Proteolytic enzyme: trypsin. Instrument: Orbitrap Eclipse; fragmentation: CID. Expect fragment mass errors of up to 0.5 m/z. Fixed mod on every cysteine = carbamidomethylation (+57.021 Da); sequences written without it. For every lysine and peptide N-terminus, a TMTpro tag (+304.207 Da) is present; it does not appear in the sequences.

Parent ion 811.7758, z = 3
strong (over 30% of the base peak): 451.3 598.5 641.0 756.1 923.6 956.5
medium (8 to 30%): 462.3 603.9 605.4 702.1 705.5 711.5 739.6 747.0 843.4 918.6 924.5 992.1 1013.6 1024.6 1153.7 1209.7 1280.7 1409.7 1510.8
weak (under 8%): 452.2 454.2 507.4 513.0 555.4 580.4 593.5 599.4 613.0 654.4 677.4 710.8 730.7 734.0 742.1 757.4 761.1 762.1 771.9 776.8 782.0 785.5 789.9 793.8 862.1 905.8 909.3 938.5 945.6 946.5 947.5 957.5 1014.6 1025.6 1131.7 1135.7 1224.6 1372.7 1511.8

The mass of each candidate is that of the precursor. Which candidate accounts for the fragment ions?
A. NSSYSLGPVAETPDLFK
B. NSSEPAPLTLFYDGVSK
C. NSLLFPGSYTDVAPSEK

Answer A: NSSYSLGPVAETPDLFK.

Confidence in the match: secure
Fragment assignments:
451.3: y1
452.2: y1+i
462.3: y5^2
513.0: y6^2
580.4: y2-H2O
598.5: y2
599.4: y2+i
603.9: y8-H2O^2
605.4: b9^2
613.0: y8^2
641.0: b10^2
702.1: y10-H2O^2
705.5: b11^2
711.5: y3
739.6: y11^2
747.0: b12-H2O^2
756.1: b12^2
843.4: b5
862.1: b14^2
918.6: b15^2
923.6: y5
924.5: y5+i
938.5: b6-H2O
956.5: b6
957.5: b6+i
992.1: b16^2
1013.6: b7
1014.6: b7+i
1024.6: y6
1025.6: y6+i
1135.7: y7-H2O
1153.7: y7
1209.7: b9
1224.6: y8
1280.7: b10
1409.7: b11
1510.8: b12
1511.8: b12+i